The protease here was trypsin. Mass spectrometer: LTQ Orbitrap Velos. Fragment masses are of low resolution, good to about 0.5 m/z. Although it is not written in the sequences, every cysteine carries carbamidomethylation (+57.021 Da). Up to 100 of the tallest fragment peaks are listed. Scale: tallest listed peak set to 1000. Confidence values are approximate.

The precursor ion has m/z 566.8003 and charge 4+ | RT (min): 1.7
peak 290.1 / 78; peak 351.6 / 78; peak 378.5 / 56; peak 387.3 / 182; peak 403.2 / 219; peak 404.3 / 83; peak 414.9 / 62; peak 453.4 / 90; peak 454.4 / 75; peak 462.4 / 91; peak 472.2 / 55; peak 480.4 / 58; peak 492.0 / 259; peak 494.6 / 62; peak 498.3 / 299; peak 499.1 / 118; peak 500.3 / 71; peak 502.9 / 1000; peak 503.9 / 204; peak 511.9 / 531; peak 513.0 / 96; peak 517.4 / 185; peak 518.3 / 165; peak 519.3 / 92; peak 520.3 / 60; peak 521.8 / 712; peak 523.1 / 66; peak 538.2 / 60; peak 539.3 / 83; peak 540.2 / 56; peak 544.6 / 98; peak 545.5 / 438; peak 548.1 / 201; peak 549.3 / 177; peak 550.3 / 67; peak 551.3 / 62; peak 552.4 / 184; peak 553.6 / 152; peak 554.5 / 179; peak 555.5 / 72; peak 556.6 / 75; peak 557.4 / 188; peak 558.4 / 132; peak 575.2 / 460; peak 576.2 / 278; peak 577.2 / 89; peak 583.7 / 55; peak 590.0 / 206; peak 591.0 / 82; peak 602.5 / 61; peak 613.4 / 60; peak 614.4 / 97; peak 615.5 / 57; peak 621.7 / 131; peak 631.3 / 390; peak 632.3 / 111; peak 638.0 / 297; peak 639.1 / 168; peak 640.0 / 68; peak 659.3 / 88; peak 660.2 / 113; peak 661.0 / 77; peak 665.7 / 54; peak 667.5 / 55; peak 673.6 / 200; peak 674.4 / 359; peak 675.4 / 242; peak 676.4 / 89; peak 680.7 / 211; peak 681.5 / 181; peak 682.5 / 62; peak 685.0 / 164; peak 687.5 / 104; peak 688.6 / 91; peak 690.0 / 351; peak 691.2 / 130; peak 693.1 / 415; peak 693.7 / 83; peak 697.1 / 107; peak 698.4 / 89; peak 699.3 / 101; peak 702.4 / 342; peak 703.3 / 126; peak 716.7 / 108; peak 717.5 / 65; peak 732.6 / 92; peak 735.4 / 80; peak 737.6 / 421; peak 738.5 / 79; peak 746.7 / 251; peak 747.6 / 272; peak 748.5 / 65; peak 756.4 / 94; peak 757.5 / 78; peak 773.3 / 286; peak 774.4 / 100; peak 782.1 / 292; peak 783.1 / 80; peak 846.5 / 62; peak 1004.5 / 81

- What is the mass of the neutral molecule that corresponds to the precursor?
  Taking the proton mass 1.00728 off the m/z and then multiplying by 4 gives 2263.172 Da.

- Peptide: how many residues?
  It has 21 residues.

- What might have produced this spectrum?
  VAVTELAHIVDETLAANNLDR (confident, 99%)

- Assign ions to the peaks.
  290.1 y2; 403.2 y3; 404.3 y3 isotope; 517.4 y4 or b10++; 575.2 b11++; 631.3 y5; 632.3 y5 isotope; 690.0 b13++; 702.4 y6; 703.3 y6 isotope; 737.6 b14-H2O++; 746.7 b14++; 773.3 y7; 774.4 y7 isotope; 782.1 b15++ or y14-H2O++

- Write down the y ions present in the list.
  y2, y3, y5, y6 and y7.

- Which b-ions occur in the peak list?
  b11, b13 and b14.

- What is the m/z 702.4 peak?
  Ion y6 is the peak at m/z 702.4: the last 6 residues (ANNLDR), charge 1+.